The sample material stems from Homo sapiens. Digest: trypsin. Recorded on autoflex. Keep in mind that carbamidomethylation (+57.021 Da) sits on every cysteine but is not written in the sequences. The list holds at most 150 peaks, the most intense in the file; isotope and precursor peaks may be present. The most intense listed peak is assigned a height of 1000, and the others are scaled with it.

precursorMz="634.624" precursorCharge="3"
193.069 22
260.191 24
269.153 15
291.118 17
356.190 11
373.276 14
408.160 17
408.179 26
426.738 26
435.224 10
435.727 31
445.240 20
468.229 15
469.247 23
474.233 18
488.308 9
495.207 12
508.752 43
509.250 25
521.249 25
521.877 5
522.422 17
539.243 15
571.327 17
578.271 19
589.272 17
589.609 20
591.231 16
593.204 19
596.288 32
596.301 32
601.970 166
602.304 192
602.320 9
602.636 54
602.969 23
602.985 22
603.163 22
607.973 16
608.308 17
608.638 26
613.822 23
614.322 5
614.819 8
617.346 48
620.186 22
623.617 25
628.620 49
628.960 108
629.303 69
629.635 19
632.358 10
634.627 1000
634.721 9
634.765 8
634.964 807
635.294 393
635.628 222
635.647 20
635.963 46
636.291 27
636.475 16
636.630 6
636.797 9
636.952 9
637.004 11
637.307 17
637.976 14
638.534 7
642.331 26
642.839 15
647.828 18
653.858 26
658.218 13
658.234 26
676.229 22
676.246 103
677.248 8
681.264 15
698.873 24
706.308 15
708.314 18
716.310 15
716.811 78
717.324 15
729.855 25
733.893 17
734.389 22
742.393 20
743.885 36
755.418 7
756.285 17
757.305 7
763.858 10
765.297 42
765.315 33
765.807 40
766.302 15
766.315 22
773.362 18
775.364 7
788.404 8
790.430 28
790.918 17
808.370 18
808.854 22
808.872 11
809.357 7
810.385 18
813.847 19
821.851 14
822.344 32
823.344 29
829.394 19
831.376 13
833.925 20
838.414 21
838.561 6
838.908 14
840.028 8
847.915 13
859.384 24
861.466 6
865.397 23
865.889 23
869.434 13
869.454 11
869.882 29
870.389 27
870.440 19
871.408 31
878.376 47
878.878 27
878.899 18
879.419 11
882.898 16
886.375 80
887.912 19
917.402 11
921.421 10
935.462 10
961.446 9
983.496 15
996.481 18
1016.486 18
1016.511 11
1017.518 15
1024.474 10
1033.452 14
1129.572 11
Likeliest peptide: HS(ph)NSLGPIFDHEDLLK, 0.80; or HSNS(ph)LGPIFDHEDLLK, 0.20
These differ only in where the modification sits.
Species: Homo sapiens; Measured neutral mass: 1900.850 Da
Matched peaks (best match):
mz,ion
260.191,y2
373.276,y3
408.160,b4-H3PO4
435.224,y7^2
468.229,b9-H3PO4^2
488.308,y4
508.752,y8^2
509.250,y8^2+i
521.249,b5-H3PO4
578.271,b6-H3PO4
601.970,precursor-H3PO4^3
602.304,precursor-H3PO4^3+i
602.636,precursor-H3PO4^3+2i
602.969,precursor-H3PO4^3+3i
613.822,y10^2
614.322,y10^2+i
614.819,y10^2+2i
617.346,y5
628.620,precursor-H2O^3
628.960,precursor-NH3^3
634.627,precursor^3
634.964,precursor^3+i
635.294,precursor^3+2i
635.628,precursor^3+3i
642.331,y11^2
658.234,b6-H2O
676.246,b6
677.248,b6+i
698.873,y12^2
716.310,b13-H3PO4^2
733.893,y13-NH3^2
734.389,y13-NH3^2+i
742.393,y13^2
756.285,b7-NH3
765.315,b13^2
788.404,b8-H3PO4
821.851,b14^2
829.394,b15-H3PO4^2
833.925,y15-H3PO4^2
869.434,y7
869.882,b15-NH3^2
870.389,b15-NH3^2+i
878.376,b15^2
878.878,b15^2+i
882.898,y15^2
886.375,b8
935.462,b9-H3PO4
1016.511,y8
1033.452,b9
1129.572,y9